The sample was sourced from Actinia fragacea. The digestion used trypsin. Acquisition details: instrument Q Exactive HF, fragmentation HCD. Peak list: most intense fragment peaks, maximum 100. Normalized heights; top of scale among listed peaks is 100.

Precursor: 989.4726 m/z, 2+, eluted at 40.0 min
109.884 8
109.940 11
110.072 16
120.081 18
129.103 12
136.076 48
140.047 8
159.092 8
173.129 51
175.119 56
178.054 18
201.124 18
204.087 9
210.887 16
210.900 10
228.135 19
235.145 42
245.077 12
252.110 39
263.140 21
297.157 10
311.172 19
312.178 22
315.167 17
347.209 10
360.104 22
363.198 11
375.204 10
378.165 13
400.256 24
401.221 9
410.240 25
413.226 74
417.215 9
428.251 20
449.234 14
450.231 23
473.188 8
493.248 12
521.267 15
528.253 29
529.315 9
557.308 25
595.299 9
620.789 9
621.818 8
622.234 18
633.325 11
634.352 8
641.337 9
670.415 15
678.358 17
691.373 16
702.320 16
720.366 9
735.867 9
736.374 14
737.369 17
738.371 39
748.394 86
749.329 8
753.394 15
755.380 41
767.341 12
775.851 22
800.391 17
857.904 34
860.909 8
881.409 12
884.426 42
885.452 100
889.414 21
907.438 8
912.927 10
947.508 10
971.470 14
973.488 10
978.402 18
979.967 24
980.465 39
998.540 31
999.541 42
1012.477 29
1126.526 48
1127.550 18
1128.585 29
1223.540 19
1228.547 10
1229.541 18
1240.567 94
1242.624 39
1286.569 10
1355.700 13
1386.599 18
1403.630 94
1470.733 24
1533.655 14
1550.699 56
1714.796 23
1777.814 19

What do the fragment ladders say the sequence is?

The 2+ precursor at m/z 989.4726 corresponds to a neutral mass of 1976.931 Da.

y ladder as read from the C-terminus, with water plus a proton (19.018) as the base:
y1 175.119: +156.101 = R
y2 312.178: +137.059 = H
y3 413.226: +101.048 = T
y4 528.253: +115.027 = D
y5 641.337: +113.084 = L/I
y6 755.380: +114.043 = N
y7 884.426: +129.046 = E
y8 1012.477: +128.051 = Q
y9 1126.526: +114.049 = N
y10 1240.567: +114.041 = N
y11 1403.630: +163.063 = Y
y12 1550.699: +147.069 = F
y? 1777.814: +227.115 = possibly L/I + N, or Q + V
Interval from the last y ion to the full peptide (MH+): 200.12 = possibly L/I + S, or T + V

For the b series, read from the N-terminus and start from a proton (1.007):
b2 201.124: +200.117 = possibly L/I + S, or T + V
b? 315.167: +114.043 = perhaps N, or G + G
b? 428.251: +113.084 = L/I

From these steps alone: {200.117}{114.043}LFYNNQENLDTHR. Read L as L or I.

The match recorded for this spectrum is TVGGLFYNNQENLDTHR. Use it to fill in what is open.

- TV: calculated 200.116, observed 200.117
- GG: calculated 114.043, observed 114.043
Its calculated mass is 1976.934 Da, and the precursor gives 1976.931.

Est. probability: 0.99
Identified fragments: y1 175.12, y2 312.18, y3 413.23, y4 528.25, y5 641.34, y6 755.38, y7 884.43, y8 1012.48, y9 1126.53, y10 1240.57, y10++ 620.79, y11 1403.63, y11++ 702.32, y12 1550.70, y12++ 775.85, y14++ 860.91, y15 1777.81, y15++ 889.41, b2 201.12, b4 315.17, b5 428.25, y6-H2O 737.37, y10-NH3 1223.54, y11-NH3 1386.60, y12-NH3++ 767.34, b4-H2O 297.16, b5-H2O 410.24, b6-H2O 557.31, b7-H2O 720.37, a2 173.13, a5 400.26, precursor-H2O++ 980.47, internal-NL 228.14, internal-GGLF 375.20, imm(H) 110.07, imm(F) 120.08, imm(Y) 136.08